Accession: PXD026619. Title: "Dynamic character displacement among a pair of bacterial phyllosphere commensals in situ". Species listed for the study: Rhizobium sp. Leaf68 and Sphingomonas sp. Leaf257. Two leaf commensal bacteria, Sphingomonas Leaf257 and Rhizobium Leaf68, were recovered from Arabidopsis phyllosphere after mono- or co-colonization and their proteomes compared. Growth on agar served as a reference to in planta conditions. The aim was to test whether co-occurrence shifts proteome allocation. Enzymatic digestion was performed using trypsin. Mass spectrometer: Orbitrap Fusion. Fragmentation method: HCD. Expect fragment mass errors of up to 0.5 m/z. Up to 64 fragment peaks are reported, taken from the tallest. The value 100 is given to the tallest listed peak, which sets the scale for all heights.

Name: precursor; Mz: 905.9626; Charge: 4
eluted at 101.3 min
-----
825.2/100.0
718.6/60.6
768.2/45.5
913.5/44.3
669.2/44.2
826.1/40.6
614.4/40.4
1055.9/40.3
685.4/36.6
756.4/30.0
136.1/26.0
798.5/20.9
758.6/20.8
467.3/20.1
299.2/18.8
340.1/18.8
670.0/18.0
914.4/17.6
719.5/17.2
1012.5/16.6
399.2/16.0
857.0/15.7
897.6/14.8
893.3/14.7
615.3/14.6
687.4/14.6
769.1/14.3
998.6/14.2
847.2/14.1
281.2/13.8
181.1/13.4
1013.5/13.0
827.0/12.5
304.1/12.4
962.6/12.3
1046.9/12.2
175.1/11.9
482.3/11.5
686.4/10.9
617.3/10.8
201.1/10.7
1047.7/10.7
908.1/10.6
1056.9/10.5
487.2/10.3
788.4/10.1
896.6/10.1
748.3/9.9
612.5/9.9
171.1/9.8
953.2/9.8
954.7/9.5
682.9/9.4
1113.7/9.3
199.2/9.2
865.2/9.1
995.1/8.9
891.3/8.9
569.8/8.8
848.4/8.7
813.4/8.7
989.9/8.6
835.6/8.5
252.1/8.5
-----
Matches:
#1 AMHFTVPRPSVLVVNYPSNPTAETVDLAFYER: 0.99
PTMs: none | Precursor mass error: +2.2 ppm | Bond coverage: 19 of 31 | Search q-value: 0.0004 | Measured neutral mass: 3619.821 Da
Explained peaks:
ion	m/z
b15^2+	825.2
b13^2+	718.6
b14^2+	768.2
y7	913.5
b12^2+	669.2
y4	614.4
b19^2+	1055.9
y5	685.4
y13^2+ or a7	756.4
immonium Y	136.1
y6	798.5
y3	467.3
b3	340.1
y7 isotope	914.4
y8	1012.5
y15^2+	857.0
y4 isotope	615.3
b6	687.4
b18^2+	998.6
y8 isotope	1013.5
y2	304.1
y1 or a2	175.1
y5 isotope	686.4
b4	487.2
b11^2+	612.5
y9	1113.7
y14^2+	813.4